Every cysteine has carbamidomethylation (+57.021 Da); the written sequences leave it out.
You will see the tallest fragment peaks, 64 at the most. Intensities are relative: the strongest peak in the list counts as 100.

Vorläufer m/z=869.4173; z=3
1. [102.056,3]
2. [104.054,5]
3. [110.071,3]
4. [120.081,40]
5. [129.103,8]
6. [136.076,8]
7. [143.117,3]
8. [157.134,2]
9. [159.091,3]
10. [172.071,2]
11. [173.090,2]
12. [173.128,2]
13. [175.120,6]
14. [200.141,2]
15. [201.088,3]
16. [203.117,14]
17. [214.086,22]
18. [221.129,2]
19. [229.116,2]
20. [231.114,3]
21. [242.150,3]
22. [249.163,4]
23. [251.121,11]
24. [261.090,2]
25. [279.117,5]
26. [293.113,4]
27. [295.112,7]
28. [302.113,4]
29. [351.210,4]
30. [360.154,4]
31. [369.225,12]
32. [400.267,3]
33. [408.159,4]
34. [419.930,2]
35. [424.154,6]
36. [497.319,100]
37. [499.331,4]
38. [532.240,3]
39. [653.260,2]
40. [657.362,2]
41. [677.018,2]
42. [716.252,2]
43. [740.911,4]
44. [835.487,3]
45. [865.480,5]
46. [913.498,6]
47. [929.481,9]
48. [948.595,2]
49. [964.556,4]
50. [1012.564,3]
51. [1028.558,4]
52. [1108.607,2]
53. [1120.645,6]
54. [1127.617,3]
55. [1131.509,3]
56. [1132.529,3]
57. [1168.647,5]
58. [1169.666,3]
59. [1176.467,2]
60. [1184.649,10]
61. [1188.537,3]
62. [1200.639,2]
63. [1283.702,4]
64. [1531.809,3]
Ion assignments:
- y3 +PRK, 400.267
- y4 +P, 497.319
- y4²⁺, 249.163
- y8, 929.481
- y9 +V, 1028.558
- y10 +V, 1127.617
- y11 +G, 1184.649
- y12 +V, 1283.702
- y14 +TF, 1531.809
- b2 +FM[+15.9949], 295.112
- b3 +E, 424.154
- b5 +YE, 716.252
- b9, 1176.467
- y1-H2O, 129.103
- y9-CH4SO, 964.556
- y11-CH4SO, 1120.645
- b2-CH4SO, 231.114
- b3-CH4SO, 360.154
- int(DL), 229.116
- int(EM), 261.090
- int(EY), 293.113
- Imm-E, 102.056
- Imm-M, 104.054
- Imm-F, 120.081
- Imm-Y, 136.076
ID: FM[+15.9949]EYEMDLTFVGVVGM[+15.9949]LDPPRK [0.55]; FMEYEM[+15.9949]DLTFVGVVGM[+15.9949]LDPPRK [0.45]
The doubt is over which residue is modified.
From protein: Sarcoplasmic/endoplasmic reticulum calcium ATPase 1 (Atp2a1, Q8R429)
Position in protein: 584-605
Measured neutral mass: 2605.230 Da

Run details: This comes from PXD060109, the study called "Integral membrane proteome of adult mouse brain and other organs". The sample was sourced from Mus musculus. The sample: genotype: wild type; material: skeletal muscle; extract: integral membrane fraction (carbonate-extracted); time: adult. Proteins were proteolysed with trypsin.